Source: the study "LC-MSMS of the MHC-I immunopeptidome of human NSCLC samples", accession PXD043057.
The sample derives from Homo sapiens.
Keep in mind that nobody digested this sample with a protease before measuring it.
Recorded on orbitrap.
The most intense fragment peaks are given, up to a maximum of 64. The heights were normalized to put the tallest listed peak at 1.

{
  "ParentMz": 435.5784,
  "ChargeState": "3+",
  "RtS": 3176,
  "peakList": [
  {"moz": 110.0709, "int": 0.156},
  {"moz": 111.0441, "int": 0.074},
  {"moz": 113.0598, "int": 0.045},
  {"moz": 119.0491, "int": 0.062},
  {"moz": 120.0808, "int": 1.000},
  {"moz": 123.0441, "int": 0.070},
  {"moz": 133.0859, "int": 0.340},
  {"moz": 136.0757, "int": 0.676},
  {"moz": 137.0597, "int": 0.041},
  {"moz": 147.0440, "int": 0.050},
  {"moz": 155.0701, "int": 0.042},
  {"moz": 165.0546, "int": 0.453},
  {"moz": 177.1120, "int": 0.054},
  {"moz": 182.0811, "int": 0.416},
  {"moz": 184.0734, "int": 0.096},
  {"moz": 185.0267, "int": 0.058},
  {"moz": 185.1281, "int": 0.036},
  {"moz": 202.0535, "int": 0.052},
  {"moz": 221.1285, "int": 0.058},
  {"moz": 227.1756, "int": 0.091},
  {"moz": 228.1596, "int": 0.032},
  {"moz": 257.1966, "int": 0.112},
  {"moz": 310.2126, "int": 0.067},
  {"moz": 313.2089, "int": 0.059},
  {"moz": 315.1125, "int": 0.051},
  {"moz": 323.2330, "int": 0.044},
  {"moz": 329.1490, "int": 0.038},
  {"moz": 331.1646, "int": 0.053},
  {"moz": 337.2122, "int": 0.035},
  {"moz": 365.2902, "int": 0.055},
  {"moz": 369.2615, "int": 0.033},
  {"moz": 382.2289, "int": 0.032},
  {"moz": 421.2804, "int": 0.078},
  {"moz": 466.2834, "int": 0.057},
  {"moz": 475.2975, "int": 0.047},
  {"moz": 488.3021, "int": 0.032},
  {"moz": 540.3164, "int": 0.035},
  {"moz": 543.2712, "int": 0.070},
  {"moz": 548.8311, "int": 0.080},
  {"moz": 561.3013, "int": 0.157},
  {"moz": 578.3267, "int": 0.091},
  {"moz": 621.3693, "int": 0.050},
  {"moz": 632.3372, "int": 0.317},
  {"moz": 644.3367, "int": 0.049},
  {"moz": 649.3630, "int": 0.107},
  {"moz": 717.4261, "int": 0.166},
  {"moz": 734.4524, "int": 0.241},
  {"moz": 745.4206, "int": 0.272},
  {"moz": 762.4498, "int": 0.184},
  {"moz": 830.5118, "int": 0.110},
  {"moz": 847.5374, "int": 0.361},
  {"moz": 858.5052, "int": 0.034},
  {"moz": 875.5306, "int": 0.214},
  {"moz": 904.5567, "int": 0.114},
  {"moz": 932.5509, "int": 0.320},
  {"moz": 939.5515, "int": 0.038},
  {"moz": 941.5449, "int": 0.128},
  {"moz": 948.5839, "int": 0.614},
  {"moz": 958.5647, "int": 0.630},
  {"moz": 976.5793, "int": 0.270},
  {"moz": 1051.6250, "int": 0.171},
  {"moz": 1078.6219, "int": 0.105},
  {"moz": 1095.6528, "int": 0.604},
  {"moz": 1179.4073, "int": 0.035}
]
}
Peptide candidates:
1) RQHRALLTFY (prob. 0.99)
Modified residues: none; Molecular formula: C60H93N19O14; Matched intensity: 58%
Fragment matches: 120.0808 = imm. F; 136.0757 = imm. Y; 958.5647 = b(8)-H2O+; 948.5839 = a(8)+; 182.0811 = y(1)+; 847.5374 = a(7)+; 632.3372 = b(5)-NH3+; 745.4206 = b(6)-NH3+; 976.5793 = b(8)+; 734.4524 = a(6)+; 875.5306 = b(7)+; 762.4498 = b(6)+; 561.3013 = b(4)-NH3+; 110.0709 = imm. H; 649.3630 = b(5)+; 578.3267 = b(4)+; 227.1756 = internal LL; 621.3693 = a(5)+; 329.1490 = y(2)+; 185.1281 = internal AL; 858.5052 = b(7)-NH3+